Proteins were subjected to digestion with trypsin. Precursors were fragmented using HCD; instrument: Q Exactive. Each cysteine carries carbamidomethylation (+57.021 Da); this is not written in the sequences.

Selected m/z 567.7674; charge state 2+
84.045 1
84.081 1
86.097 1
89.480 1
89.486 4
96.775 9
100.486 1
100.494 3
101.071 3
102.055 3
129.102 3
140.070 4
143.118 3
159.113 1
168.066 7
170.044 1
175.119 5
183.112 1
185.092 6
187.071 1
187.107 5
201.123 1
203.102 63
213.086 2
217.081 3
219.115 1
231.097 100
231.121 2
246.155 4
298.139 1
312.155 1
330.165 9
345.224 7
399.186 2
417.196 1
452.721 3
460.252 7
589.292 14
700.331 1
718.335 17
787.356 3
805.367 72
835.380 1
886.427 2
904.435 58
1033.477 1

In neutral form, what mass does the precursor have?
1133.520 Da; that is (m/z − 1.00728) times 2.

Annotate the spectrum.
- 175.119: y1 +R
- 246.155: y2 +A
- 345.224: y3 +V
- 460.252: y4 +D
- 589.292: y5 +E
- 718.335: y6 +E
- 805.367: y7 +S
- 904.435: y8 +V
- 452.721: y8++
- 1033.477: y9 +E
- 231.097: b2 +TE
- 330.165: b3 +V
- 417.196: b4 +S
- 700.331: y6-H2O
- 787.356: y7-H2O
- 886.427: y8-H2O
- 213.086: b2-H2O
- 312.155: b3-H2O
- 399.186: b4-H2O
- 203.102: a2
- 159.113: int(VS-CO)
- 187.107: int(VS)
- 217.081: int(SE)
- 84.045: immonium E-H2O
- 102.055: immonium E

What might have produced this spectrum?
{"TEVSEEDVAR": "99%"}

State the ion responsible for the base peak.
Ion b2 is the peak at m/z 231.097: the first 2 residues (TE), charge 1+.

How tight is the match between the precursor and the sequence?
The error is +0.2 ppm relative to the theoretical m/z of 567.7673.

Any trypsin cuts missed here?
No, none.